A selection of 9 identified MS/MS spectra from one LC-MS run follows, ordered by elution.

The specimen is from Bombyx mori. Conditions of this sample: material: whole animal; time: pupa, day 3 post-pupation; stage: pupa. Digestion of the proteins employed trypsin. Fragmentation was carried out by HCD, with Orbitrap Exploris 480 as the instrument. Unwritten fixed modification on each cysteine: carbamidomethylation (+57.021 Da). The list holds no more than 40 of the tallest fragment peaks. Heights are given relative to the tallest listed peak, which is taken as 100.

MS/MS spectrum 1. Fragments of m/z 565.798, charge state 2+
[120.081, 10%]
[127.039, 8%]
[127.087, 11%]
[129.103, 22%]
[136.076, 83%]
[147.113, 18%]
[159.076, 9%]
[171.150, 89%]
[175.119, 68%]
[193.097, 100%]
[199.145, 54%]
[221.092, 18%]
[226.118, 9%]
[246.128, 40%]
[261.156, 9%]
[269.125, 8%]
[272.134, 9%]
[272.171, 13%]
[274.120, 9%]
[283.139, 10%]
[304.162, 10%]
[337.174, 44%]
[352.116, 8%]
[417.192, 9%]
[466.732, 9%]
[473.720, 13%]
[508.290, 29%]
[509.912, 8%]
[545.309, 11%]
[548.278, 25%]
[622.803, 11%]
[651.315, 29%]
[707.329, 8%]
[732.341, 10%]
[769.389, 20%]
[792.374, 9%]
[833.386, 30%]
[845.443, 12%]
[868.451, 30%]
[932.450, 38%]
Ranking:
1. VVVTM[+15.9949]EHTAK (90%)
Labelled peaks: 147.113 -> y1 +K, 732.341 -> y6, 833.386 -> y7 +T, 417.192 -> y7++, 932.450 -> y8 +V, 466.732 -> y8++, 199.145 -> b2 +VV, 129.103 -> y1-H2O, 769.389 -> y7-CH4SO, 868.451 -> y8-CH4SO, 171.150 -> a2

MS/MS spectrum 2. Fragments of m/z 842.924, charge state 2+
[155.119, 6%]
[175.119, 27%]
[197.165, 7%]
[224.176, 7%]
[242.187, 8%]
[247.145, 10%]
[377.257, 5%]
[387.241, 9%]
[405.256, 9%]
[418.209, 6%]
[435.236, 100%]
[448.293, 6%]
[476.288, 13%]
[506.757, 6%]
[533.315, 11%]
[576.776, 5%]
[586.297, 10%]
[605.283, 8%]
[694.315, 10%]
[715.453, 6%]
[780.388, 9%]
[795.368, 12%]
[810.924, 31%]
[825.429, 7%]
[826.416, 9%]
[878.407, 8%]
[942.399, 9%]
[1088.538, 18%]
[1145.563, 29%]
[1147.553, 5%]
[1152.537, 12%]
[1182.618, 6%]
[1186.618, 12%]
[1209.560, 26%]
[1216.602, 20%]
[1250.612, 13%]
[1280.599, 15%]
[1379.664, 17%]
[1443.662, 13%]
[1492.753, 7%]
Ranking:
1. KLYAGPIM[+15.9949]TGSDPYR (99%)
Labelled peaks: 175.119 -> y1 +R, 435.236 -> y3 +PY, 694.315 -> y6 +GSD, 795.368 -> y7 +T, 942.399 -> y8 +M[+15.9949], 1152.537 -> y10 +PI, 576.776 -> y10++, 1209.560 -> y11 +G, 605.283 -> y11++, 1280.599 -> y12 +A, 1443.662 -> y13 +Y, 242.187 -> b2 +KL, 405.256 -> b3 +Y, 476.288 -> b4 +A, 533.315 -> b5 +G, 1250.612 -> b12, 418.209 -> y3-NH3, 878.407 -> y8-CH4SO, 1088.538 -> y10-CH4SO, 1145.563 -> y11-CH4SO, 1216.602 -> y12-CH4SO, 1379.664 -> y13-CH4SO, 1492.753 -> y14-CH4SO, 224.176 -> b2-H2O, 387.241 -> b3-H2O, 1186.618 -> b12-CH4SO, 377.257 -> a3, 448.293 -> a4, 810.924 -> precursor-CH4SO++

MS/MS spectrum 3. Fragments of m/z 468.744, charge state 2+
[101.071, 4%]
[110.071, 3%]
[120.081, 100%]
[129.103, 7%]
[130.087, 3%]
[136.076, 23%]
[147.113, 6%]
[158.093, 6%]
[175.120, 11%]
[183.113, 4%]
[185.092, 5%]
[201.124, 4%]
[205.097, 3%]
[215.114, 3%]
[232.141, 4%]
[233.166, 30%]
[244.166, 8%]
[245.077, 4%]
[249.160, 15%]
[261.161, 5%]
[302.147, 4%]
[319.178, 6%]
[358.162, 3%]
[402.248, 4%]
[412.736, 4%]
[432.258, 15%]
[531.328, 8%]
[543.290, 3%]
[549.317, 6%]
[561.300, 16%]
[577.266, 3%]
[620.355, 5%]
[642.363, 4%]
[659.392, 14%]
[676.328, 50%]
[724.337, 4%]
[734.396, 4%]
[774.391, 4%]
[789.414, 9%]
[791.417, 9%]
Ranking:
1. FLDEISGR (99%)
Labelled peaks: 175.120 -> y1 +R, 232.141 -> y2 +G, 432.258 -> y4 +IS, 561.300 -> y5 +E, 676.328 -> y6 +D, 789.414 -> y7 +L, 261.161 -> b2 +FL, 158.093 -> y1-NH3, 215.114 -> y2-NH3, 302.147 -> y3-NH3, 543.290 -> y5-H2O, 233.166 -> a2, 183.113 -> int(IS-H2O), 201.124 -> int(IS), 245.077 -> int(DE), 358.162 -> int(LDE), 120.081 -> F immonium

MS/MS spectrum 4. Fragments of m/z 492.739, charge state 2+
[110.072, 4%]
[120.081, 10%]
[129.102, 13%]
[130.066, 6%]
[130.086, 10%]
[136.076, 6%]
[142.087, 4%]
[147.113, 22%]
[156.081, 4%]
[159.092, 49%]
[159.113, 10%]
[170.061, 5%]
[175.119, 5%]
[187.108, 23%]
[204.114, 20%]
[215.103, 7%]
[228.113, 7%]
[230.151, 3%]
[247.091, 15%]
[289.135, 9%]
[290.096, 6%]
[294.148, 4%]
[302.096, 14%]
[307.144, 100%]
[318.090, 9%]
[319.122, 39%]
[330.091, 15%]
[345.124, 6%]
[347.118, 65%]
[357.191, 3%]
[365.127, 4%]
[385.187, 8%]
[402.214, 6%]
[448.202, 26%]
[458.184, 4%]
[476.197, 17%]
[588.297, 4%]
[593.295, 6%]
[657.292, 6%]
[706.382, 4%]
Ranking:
1. DVITFDM[+15.9949]K (90%)
Labelled peaks: 147.113 -> y1 +K, 294.148 -> y2 +M[+15.9949], 657.292 -> y5 +TFD, 215.103 -> b2 +DV, 129.102 -> y1-H2O, 130.086 -> y1-NH3, 230.151 -> y2-CH4SO, 593.295 -> y5-CH4SO, 706.382 -> y6-CH4SO, 187.108 -> a2, 120.081 -> F immonium

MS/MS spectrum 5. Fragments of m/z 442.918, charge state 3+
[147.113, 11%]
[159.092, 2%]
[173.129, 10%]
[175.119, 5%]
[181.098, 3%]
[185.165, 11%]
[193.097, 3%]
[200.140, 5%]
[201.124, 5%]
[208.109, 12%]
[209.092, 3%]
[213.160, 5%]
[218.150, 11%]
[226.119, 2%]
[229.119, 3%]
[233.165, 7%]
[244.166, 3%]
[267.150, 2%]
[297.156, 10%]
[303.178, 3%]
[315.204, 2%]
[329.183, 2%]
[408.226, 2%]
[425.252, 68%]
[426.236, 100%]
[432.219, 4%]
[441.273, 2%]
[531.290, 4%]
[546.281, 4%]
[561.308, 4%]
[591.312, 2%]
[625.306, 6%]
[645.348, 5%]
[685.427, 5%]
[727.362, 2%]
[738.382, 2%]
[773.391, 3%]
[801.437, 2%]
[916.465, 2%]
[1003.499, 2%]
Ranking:
1. VIVEIGGQVEQR (90%)
Labelled peaks: 175.119 -> y1 +R, 303.178 -> y2 +Q, 432.219 -> y3 +E, 531.290 -> y4 +V, 773.391 -> y7 +GGQ, 213.160 -> b2 +VI, 441.273 -> b4 +VE, 185.165 -> a2

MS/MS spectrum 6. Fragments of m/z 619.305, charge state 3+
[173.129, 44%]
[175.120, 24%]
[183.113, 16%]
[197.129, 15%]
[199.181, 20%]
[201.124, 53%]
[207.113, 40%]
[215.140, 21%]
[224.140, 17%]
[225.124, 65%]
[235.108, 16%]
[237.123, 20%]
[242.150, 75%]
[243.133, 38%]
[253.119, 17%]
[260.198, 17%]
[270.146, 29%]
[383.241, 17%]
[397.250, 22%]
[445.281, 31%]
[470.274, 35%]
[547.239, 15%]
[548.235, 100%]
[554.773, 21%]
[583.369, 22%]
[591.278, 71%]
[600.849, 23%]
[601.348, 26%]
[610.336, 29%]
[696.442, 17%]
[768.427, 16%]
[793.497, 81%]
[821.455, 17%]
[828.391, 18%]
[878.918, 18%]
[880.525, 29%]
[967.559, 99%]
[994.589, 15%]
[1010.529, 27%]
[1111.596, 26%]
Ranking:
1. VTYDEHTWEHIGGALK (90%)
Labelled peaks: 260.198 -> y2 +LK, 445.281 -> y5 +GGA, 1010.529 -> y9, 1111.596 -> y10 +T, 828.391 -> y14++, 878.918 -> y15++ +T, 201.124 -> b2 +VT, 183.113 -> b2-H2O, 173.129 -> a2

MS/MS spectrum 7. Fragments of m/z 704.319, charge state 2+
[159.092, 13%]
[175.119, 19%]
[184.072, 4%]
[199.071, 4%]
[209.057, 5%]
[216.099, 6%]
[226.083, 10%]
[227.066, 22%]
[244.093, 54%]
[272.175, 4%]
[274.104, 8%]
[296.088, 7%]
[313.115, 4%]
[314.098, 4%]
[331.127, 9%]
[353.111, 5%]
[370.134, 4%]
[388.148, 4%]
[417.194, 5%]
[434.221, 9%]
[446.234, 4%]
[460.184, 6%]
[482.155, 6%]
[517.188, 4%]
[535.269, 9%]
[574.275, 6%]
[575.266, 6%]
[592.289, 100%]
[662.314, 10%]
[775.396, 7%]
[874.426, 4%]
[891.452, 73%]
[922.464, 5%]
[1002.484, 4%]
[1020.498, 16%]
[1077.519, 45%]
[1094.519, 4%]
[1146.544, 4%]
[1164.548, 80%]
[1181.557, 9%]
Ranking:
1. DQSGEWLGTCVR (99%)
Labelled peaks: 175.119 -> y1 +R, 434.221 -> y3 +CV, 535.269 -> y4 +T, 592.289 -> y5 +G, 891.452 -> y7 +WL, 446.234 -> y7++, 1020.498 -> y8 +E, 1077.519 -> y9 +G, 1164.548 -> y10 +S, 244.093 -> b2 +DQ, 331.127 -> b3 +S, 388.148 -> b4 +G, 517.188 -> b5 +E, 417.194 -> y3-NH3, 574.275 -> y5-H2O, 575.266 -> y5-NH3, 874.426 -> y7-NH3, 1002.484 -> y8-H2O, 1146.544 -> y10-H2O, 226.083 -> b2-H2O, 227.066 -> b2-NH3, 313.115 -> b3-H2O, 314.098 -> b3-NH3, 370.134 -> b4-H2O, 216.099 -> a2, 274.104 -> int(SGE), 460.184 -> int(SGEW), 159.092 -> W immonium
Probably co-isolated: INSGDFISEAEAR, charge 2, m/z 704.84; its peaks: 662.314 -> y6, 775.396 -> y7, 922.464 -> y8, 1094.519 -> y10

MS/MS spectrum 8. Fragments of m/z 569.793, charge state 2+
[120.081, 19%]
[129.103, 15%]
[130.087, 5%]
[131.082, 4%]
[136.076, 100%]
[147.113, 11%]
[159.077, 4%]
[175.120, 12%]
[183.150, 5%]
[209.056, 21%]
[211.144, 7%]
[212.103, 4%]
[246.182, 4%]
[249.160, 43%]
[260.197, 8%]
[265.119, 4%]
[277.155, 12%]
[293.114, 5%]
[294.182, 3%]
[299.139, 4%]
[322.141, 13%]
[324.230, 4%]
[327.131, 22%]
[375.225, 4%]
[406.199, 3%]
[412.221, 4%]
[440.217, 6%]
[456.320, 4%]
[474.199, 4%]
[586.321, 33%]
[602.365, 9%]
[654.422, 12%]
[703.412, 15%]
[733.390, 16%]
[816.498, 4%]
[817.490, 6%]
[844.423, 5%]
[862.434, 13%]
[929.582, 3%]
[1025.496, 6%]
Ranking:
1. LYEFPNDLK (99%)
Labelled peaks: 147.113 -> y1 +K, 260.197 -> y2 +L, 375.225 -> y3 +D, 586.321 -> y5 +PN, 733.390 -> y6 +F, 862.434 -> y7 +E, 1025.496 -> y8 +Y, 277.155 -> b2 +LY, 406.199 -> b3 +E, 129.103 -> y1-H2O, 130.087 -> y1-NH3, 844.423 -> y7-H2O, 249.160 -> a2, 212.103 -> int(PN), 265.119 -> int(YE-CO), 293.114 -> int(YE), 327.131 -> int(PND), 440.217 -> int(PNDL), 474.199 -> int(FPND), 120.081 -> F immonium, 136.076 -> Y immonium

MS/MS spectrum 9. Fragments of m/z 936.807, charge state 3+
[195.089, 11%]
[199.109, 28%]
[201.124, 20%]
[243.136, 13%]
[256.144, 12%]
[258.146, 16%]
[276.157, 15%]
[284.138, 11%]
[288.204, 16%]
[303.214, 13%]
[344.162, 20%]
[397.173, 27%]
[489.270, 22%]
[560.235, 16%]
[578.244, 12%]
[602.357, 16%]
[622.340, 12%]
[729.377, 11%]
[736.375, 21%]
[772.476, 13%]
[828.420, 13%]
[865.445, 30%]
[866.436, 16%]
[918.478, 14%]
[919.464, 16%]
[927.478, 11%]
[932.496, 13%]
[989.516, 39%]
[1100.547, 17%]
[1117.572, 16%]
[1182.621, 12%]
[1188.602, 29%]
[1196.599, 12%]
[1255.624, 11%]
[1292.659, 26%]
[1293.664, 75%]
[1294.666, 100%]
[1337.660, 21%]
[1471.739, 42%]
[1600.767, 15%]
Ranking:
1. GLENSATVLSHVEPWAQGCGLLNVEK (90%)
Labelled peaks: 276.157 -> y2 +EK, 489.270 -> y4 +NV, 602.357 -> y5 +L, 932.496 -> y8 +CGL, 989.516 -> y9 +G, 1117.572 -> y10 +Q, 1188.602 -> y11 +A, 1471.739 -> y13 +PW, 736.375 -> y13++, 1600.767 -> y14 +E, 1337.660 -> b13, 258.146 -> y2-H2O, 1100.547 -> y10-NH3, 397.173 -> b4-NH3